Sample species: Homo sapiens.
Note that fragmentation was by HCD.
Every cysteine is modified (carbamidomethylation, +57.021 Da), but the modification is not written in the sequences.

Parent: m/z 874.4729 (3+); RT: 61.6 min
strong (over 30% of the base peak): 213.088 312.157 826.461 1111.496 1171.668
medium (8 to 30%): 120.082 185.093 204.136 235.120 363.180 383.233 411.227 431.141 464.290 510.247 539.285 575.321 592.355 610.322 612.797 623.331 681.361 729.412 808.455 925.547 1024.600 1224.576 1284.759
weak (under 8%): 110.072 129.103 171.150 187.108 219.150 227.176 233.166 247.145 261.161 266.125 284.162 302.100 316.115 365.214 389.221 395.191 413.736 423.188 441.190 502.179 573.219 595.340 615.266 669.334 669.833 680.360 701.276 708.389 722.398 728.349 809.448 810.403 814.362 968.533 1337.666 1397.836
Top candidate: PDVVQAAEDADILIFVVPHQFIGK [99%]
Mods: none | Elemental formula: C122H189N29O35 | Share of listed intensity explained: 83% | Bond coverage: 17 of 23 | Protein match: Glycerol-3-phosphate dehydrogenase [NAD(+)], cytoplasmic (GPD1, P21695) | Position in protein: 77-100 | Species: Homo sapiens | Precursor neutral mass: 2620.397 Da | Residues whose order the peaks leave open: P1-D2, D9-D11, F21-I22, G23-K24
Peak assignments: 826.461 y7, 213.088 b2, 1111.496 b11, 312.157 b3, 1171.668 y10, 235.120 int PH, 623.331 int PHQFI, 1224.576 b12, 411.227 b4, 610.322 b6, 681.361 b7, 363.180 int PHQ, 1024.600 y9, 1284.759 y11, 383.233 a4, 120.082 Imm-F, 185.093 a2, 592.355 y5, 510.247 int PHQF, 539.285 b5, 729.412 y6, 204.136 y2, 575.321 y5-NH3, 464.290 y4, 431.141 int EDAD, 261.161 int IF, 680.360 int PHQFIG, 1337.666 b13, 129.103 y1-H2O, 1397.836 y12, 233.166 int IF-CO, 302.100 int DAD, 810.403 b8, 284.162 a3, 247.145 int FV, 219.150 int FV-CO, 266.125 int HQ, 389.221 int QFI, 110.072 Imm-H, 413.736 y7(2+), 316.115 int AED, 187.108 y2-NH3, 227.176 int IL